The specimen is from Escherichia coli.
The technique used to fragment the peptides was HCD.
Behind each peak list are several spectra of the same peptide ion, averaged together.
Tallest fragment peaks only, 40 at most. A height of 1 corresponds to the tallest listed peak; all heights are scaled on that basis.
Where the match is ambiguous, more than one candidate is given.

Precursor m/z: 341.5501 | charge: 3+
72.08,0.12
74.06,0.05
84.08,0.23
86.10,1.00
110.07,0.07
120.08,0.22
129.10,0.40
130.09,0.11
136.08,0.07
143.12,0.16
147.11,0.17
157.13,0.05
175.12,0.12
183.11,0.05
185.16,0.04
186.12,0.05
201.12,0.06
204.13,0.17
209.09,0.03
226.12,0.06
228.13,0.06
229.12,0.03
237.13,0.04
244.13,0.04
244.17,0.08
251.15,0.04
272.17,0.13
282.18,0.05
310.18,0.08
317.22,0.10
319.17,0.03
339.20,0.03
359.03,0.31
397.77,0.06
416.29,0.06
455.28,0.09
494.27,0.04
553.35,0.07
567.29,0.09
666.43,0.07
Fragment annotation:
- V immonium, 72.08
- y1²⁺, 74.06
- K-NH3 immonium, 84.08
- L/I immonium, 86.10
- H immonium, 110.07
- y1-H2O, 129.10
- y1-NH3, 130.09
- y1, 147.11
- y2-H2O, 186.12
- a2, 201.12
- y2, 204.13
- b2, 229.12
- int HV, 237.13
- int DK, 244.13
- int LH, 251.15
- y3, 317.22
- b3-H2O, 339.20
- y7²⁺, 397.77
- y4, 416.29
- y8²⁺, 455.28
- int DKLH, 494.27
- y5, 553.35
- y6, 666.43
Plausible peptides: {"LDKLHVLGK": "99%"}
PTMs: none | Protein match: Quinone-dependent D-lactate dehydrogenase (dld, P06149) | Taxon: Escherichia coli